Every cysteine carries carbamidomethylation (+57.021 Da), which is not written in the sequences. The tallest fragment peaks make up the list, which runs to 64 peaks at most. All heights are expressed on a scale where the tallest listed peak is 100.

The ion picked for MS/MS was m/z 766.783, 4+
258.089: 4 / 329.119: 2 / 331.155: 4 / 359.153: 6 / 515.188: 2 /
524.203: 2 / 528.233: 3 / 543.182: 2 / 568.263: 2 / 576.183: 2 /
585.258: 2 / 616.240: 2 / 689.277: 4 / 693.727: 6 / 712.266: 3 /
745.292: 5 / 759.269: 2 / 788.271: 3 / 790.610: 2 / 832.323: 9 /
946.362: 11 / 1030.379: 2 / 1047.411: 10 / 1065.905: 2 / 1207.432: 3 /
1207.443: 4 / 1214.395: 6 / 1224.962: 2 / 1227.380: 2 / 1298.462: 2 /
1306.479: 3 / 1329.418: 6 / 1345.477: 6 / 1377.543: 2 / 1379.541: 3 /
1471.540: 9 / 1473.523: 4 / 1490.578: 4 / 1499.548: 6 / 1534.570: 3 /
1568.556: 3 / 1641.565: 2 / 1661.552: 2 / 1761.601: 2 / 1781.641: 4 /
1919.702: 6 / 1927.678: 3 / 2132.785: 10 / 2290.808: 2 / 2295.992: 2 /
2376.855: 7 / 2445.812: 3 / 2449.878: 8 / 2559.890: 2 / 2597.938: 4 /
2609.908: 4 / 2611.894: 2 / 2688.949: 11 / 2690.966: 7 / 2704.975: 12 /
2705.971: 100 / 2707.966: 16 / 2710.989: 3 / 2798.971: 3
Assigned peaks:
528.23  y4
585.26  y5
745.29  y6
832.32  y7
946.36  y8
1047.41  y9
524.20  y9(2+)
1207.44  y10
1377.54  y12
689.28  y12(2+)
1781.64  y15
1065.91  y18(2+)
2290.81  y19
1224.96  y21(2+)
2705.97  y23
359.15  b4
616.24  b6
1030.38  y9-NH3
2688.95  y23-NH3
1473.52  y26-NH3(2+)
258.09  internal PC
Ranking:
* TAGEPCASCPDHCEDGLCTNSCGHEDK - 0.99
Mods: only the fixed ones | Explained intensity: 51% | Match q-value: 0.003 | Protein match: Cysteine-rich secretory protein 1 (Crisp1, Q03401) | Protein positions: 185-211

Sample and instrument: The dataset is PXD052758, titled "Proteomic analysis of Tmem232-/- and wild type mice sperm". The sample is from Mus musculus. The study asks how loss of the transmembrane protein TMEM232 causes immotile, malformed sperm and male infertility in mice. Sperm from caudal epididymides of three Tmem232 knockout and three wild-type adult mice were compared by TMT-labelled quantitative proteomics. Experimental condition: material: sperm from caudal epididymis; time: 8 weeks old; multiplexed genotypes: Tmem232 knockout and wild type. Proteins were proteolysed with trypsin. The mass spectrometer used for acquisition was timsTOF Pro. Fragment m/z values are singly charged equivalents where a charge could be assigned, and as recorded otherwise.